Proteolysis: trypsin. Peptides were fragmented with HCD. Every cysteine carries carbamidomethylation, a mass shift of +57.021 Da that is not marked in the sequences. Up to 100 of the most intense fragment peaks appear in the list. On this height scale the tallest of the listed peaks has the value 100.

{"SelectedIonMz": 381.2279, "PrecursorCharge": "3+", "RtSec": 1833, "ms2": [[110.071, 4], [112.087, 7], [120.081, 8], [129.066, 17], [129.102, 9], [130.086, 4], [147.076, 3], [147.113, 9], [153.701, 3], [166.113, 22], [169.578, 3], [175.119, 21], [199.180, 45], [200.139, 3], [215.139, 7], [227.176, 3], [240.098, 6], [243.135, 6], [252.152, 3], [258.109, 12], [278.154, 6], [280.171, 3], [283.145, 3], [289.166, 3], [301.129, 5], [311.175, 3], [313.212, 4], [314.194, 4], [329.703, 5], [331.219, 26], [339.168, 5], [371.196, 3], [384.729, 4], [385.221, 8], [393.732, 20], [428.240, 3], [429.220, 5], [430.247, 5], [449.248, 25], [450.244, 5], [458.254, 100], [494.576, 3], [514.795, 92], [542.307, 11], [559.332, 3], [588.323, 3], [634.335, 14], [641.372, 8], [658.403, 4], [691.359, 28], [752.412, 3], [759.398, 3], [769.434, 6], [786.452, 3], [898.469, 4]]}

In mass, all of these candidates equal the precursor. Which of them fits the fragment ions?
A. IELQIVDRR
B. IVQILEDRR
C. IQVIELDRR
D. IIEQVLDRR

D, IIEQVLDRR. The b and y ions that match come to 9 for A, 4 for B, 6 for C and 12 for D.

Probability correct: 0.99
Fragment ions:
y1 175.119
y2 331.219
y2²⁺ 166.113
y4 559.332
y4²⁺ 280.171
y5 658.403
y5²⁺ 329.703
y6 786.452
y6²⁺ 393.732
y7²⁺ 458.254
y8²⁺ 514.795
b2 227.176
y2-H2O 313.212
y2-NH3 314.194
y3-H2O 428.240
y3-NH3 429.220
y4-NH3 542.307
y5-NH3 641.372
y6-NH3 769.434
y6-H2O²⁺ 384.729
y6-NH3²⁺ 385.221
y7-NH3 898.469
y7-H2O²⁺ 449.248
a2 199.180
int IE-CO 215.139
int EQ-H2O 240.098
int IE 243.135
int EQ 258.109
imm(R-NH3) 112.087